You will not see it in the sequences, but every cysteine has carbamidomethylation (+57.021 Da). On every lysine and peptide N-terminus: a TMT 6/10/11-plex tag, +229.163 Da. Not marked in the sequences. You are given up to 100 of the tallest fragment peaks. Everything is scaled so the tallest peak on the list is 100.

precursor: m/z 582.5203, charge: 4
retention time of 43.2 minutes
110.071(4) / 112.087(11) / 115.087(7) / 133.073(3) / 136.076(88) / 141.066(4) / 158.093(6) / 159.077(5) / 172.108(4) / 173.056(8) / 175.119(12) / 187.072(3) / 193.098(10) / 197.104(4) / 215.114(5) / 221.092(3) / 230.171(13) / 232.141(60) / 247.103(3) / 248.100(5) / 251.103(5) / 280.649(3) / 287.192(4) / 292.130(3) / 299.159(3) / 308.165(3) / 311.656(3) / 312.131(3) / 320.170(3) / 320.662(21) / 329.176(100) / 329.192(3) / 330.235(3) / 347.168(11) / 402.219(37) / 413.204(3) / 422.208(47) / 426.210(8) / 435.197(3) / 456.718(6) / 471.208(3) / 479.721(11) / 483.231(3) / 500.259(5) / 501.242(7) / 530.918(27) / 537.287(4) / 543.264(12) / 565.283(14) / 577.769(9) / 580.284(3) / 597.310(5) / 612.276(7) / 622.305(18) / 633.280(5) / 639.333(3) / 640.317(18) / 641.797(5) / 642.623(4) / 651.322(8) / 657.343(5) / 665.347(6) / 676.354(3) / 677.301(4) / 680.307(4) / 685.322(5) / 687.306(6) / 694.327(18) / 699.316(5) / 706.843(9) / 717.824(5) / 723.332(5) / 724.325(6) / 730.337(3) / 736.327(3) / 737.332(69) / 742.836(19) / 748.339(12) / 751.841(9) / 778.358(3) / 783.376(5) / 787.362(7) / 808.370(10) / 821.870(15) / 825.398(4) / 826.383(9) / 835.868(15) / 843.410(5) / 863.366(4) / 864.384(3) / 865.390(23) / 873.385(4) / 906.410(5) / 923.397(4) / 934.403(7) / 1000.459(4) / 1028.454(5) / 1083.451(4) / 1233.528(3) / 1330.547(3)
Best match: GDYGDAGYQGRDGEPGRDGR - 0.99
Modifications: only the fixed ones
Precursor mass error: -0.2 ppm
Matched intensity: 77%
Bond coverage: 15 of 19
Residues whose order the peaks leave open: Q9-R11, G13-E14, G16-R17
Marked peaks:
- 175.119: y1
- 232.141: y2
- 347.168: y3
- 280.649: y5++
- 657.343: y6
- 329.176: y6++
- 843.410: y8
- 422.208: y8++
- 479.721: y9++
- 530.918: y15+++
- 642.623: y18+++
- 287.192: b1
- 402.219: b2
- 565.283: b3
- 622.305: b4
- 737.332: b5
- 808.370: b6
- 865.390: b7
- 1028.454: b8
- 685.322: b11++
- 742.836: b12++
- 835.868: b14++
- 699.316: b18+++
- 158.093: y1-NH3
- 215.114: y2-NH3
- 543.264: y5-NH3
- 639.333: y6-H2O
- 640.317: y6-NH3
- 320.170: y6-H2O++
- 320.662: y6-NH3++
- 825.398: y8-H2O
- 826.383: y8-NH3
- 413.204: y8-H2O++
- 471.208: y9-NH3++
- 577.769: y11-NH3++
- 641.797: y12-NH3++
- 723.332: y13-NH3++
- 751.841: y14-NH3++
- 787.362: y15-NH3++
- 873.385: y17-NH3++
- 537.287: a3
- 1000.459: a8
- 159.077: internal DA-CO
- 173.056: internal GD
- 187.072: internal DA
- 193.098: internal YG-CO
- 221.092: internal YG
- 292.130: internal YQ
- 426.210: internal PGRD
- 483.231: internal PGRDG
- 112.087: imm(R-NH3)
- 136.076: imm(Y)
- 230.171: intact tag

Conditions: Organism of origin: Drosophila melanogaster. Experimental condition: extract: iPOND streptavidin pull-down of EdU-labelled nascent chromatin; multiplexed conditions: EdU pulse and thymidine chase replicates. Digestion: trypsin. The experiment used HCD for fragmentation.